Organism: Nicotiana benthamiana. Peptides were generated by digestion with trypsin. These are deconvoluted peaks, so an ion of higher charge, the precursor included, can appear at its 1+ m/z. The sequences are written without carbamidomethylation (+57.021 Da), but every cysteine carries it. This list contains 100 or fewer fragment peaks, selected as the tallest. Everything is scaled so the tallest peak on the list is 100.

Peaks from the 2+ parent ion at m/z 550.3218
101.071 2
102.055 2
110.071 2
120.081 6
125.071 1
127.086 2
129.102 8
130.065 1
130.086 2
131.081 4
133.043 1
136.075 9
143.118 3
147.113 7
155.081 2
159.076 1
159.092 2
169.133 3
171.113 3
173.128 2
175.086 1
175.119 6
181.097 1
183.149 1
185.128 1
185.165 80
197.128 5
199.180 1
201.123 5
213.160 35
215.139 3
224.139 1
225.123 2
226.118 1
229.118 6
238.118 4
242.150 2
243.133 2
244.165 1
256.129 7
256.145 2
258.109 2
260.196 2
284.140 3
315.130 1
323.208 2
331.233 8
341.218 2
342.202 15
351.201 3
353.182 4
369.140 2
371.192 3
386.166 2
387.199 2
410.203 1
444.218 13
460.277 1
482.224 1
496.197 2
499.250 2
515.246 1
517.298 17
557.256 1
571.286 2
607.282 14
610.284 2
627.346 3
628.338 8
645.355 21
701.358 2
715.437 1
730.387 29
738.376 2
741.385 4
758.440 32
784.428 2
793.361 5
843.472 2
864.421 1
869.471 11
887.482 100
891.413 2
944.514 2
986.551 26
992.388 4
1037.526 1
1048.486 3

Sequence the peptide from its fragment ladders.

The precursor appears at m/z 550.3218 with charge 2+; its neutral mass is 1098.629 Da.

The y series goes from the C-terminus, and its starting value is water plus a proton (19.018):
y1 147.113: +128.095 = K
y2 260.196: +113.083 = L/I
y3 331.233: +71.037 = A
y4 460.277: +129.044 = E
y5 517.298: +57.021 = G
y6 645.355: +128.057 = Q
y7 758.440: +113.085 = L/I
y8 887.482: +129.042 = E
y9 986.551: +99.069 = V
Delta (MH+ - last y): 113.09 = L/I

b-ion series, N-terminus onward, starting at 1.007 (a proton):
b2 213.160: +212.153 = possibly L/I + V (order not shown)
b3 342.202: +129.042 = E

Result: IVEIQGEALK, 1098.628 Da (calculated). These steps cannot tell L from I.

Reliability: 99%
Peak labels: y1 = 147.11; y2 = 260.20; y3 = 331.23; y4 = 460.28; y5 = 517.30; y6 = 645.36; y7 = 758.44; y8 = 887.48; y9 = 986.55; b2 = 213.16; b3 = 342.20; y1-H2O = 129.10; y1-NH3 = 130.09; y6-H2O = 627.35; y8-H2O = 869.47; a2 = 185.17; int. AL = 185.13; int. VE-CO = 201.12; int. EI-CO = 215.14; int. EI-H2O = 225.12; int. VE = 229.12; int. IQ = 242.15; int. EI = 243.13; int. GEA = 258.11; int. QGE = 315.13; int. EIQ-H2O = 353.18; int. EIQ = 371.19; int. QGEA = 386.17; immonium Q = 101.07; immonium E = 102.06